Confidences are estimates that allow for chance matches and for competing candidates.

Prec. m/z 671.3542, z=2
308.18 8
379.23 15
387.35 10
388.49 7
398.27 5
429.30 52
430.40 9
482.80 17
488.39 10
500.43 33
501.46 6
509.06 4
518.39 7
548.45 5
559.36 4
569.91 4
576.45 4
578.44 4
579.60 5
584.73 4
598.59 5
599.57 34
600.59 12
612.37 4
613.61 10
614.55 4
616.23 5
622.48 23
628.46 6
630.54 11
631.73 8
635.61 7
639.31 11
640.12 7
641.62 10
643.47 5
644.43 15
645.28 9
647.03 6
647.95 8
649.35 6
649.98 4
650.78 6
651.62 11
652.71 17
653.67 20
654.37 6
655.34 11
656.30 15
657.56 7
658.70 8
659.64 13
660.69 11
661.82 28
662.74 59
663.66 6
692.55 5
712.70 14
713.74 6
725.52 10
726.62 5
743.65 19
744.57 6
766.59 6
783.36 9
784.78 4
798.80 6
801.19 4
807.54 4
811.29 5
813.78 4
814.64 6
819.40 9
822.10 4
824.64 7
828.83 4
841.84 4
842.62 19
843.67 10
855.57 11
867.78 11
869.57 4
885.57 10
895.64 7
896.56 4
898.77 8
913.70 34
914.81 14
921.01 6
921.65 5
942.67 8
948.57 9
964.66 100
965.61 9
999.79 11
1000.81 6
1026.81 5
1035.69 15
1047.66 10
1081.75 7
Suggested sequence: VDGATDAIVAPANK 99%
Modifications: none | Calculated monoisotopic mass: 1340.6936 Da | Precursor mass error: +0.2 ppm | Cleavages seen: 8 of 13 | Measured neutral mass: 1340.694 Da | Residues the ladder does not order: V1-A4, P11-A12, N13-K14
Annotation: 429.30 y4 | 500.43 y5 | 599.57 y6 | 712.70 y7 | 898.77 y9 | 999.79 y10 | 559.36 b6 | 630.54 b7 | 743.65 b8 | 842.62 b9 | 913.70 b10 | 1081.75 b12 | 612.37 b7-18 | 725.52 b8-18 | 824.64 b9-18 | 895.64 b10-18 | 662.74 precursor-18(2+) | 430.40 y4 M+1 | 501.46 y5 M+1 | 600.59 y6 M+1 | 713.74 y7 M+1 | 726.62 b8-18 M+1 | 744.57 b8 M+1 | 843.67 b9 M+1 | 896.56 b10-18 M+1 | 914.81 b10 M+1 | 1000.81 y10 M+1

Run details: Organism(s): Selaginella moellendorffii. The digesting enzyme was trypsin. The spectra were recorded on Orbitrap Fusion Lumos. MS2 resolution: low (0.5 m/z tolerance).